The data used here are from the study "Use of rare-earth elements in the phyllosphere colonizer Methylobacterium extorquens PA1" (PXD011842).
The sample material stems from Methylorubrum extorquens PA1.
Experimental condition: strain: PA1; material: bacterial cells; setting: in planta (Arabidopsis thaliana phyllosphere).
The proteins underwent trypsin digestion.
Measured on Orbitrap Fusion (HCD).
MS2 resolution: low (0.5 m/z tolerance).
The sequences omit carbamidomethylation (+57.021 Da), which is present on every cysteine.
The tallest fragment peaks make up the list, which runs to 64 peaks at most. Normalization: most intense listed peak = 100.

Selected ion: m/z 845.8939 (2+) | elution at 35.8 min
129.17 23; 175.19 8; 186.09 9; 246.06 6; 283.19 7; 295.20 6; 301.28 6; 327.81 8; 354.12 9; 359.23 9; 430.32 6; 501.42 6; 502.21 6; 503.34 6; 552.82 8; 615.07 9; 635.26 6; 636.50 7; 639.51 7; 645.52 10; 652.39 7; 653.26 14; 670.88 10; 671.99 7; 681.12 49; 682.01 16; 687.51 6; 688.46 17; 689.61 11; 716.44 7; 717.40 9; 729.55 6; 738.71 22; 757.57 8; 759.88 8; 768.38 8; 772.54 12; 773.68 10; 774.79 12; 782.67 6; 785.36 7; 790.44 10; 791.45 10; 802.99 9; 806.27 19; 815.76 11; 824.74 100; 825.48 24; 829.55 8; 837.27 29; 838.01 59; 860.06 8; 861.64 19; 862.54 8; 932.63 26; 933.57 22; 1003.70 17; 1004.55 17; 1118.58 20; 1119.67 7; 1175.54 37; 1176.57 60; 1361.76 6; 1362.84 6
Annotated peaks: [(175.19, "y1 +R"), (246.06, "y2 +A"), (359.23, "y3 +I"), (430.32, "y4 +A"), (501.42, "y5 +A"), (790.44, "y7 +CE"), (861.64, "y8 +A"), (932.63, "y9 +A"), (1003.70, "y10 +A"), (1118.58, "y11 +D"), (1175.54, "y12 +G"), (652.39, "y13^2+ +K"), (681.12, "y14^2+ +G"), (738.71, "y15^2+ +D"), (688.46, "b7"), (772.54, "y7-H2O"), (729.55, "y15-H2O^2+"), (837.27, "p-H2O^2+"), (862.54, "y8 13C"), (1119.67, "y11 13C")]
Sequences that fit:
* (+43.01)-TADGKGDAAACEAAIAR 85%
Mods: carbamylation on the N-terminus
Theoretical neutral mass: 1689.7740 Da
Error: -0.5 ppm
Order taken from the database: T1-A2, C11-E12